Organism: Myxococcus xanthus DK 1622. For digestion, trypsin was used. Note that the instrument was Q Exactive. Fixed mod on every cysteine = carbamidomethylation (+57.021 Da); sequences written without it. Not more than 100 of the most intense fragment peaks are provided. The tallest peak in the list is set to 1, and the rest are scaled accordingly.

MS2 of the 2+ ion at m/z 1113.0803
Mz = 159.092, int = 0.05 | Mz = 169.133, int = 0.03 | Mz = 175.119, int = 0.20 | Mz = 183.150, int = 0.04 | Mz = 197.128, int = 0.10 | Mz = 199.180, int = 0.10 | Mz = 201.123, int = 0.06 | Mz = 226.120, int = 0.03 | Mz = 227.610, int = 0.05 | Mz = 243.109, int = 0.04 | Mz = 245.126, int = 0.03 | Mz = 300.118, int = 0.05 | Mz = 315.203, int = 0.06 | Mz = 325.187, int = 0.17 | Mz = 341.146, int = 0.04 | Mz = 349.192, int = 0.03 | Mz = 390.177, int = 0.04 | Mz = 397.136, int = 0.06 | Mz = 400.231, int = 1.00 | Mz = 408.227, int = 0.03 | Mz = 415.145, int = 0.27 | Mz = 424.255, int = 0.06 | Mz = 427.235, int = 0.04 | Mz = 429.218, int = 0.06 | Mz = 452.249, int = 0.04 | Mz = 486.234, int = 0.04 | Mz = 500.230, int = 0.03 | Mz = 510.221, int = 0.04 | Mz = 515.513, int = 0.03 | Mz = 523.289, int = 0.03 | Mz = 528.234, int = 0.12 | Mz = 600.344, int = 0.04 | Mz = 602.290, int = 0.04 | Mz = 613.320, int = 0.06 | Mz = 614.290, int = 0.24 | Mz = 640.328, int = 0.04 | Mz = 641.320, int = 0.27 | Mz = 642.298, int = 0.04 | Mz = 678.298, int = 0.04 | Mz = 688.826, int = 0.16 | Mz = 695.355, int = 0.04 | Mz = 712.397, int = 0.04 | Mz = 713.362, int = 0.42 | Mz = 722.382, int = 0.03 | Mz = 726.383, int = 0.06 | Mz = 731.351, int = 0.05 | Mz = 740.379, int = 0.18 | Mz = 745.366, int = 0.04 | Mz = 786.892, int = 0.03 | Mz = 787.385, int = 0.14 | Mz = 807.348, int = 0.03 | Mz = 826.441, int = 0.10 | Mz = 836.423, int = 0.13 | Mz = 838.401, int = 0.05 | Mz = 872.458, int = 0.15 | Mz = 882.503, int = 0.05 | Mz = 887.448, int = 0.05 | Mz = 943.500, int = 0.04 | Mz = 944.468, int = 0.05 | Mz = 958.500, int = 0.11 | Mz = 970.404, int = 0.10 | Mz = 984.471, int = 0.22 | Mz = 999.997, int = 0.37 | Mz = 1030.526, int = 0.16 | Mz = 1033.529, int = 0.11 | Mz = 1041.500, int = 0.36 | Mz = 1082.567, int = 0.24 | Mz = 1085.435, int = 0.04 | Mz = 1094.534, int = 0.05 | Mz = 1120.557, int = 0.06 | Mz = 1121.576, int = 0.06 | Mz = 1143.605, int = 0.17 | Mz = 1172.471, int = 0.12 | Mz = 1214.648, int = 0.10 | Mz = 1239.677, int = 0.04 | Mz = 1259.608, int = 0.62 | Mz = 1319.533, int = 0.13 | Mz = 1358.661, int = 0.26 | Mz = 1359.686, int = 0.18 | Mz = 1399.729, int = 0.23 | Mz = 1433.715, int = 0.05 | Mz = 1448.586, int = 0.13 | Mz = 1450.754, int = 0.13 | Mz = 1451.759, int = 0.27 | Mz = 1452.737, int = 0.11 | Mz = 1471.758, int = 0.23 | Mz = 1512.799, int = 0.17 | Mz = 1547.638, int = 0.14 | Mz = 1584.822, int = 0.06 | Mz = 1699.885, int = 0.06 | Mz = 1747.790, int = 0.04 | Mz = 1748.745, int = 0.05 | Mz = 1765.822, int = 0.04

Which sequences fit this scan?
{"[Gln->pyro-Glu]-QLFGGQVLGQALSAGSQTVPAGR": "90%"}

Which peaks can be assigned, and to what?
y4 400.231, b7 713.362, b11 1082.567, b6 614.290, y15 1399.729, y1 175.119, y16 1512.799, int(VPAG) 325.187, y12 1143.605, y11 1030.526, y9 872.458, a2 197.128, y13 1214.648, b8 826.441, b4 429.218, int(FGGQ) 390.177, y6 600.344, y10 943.500, int(GGQ) 243.109, b5 486.234, b7-H2O 695.355, int(PAG) 226.120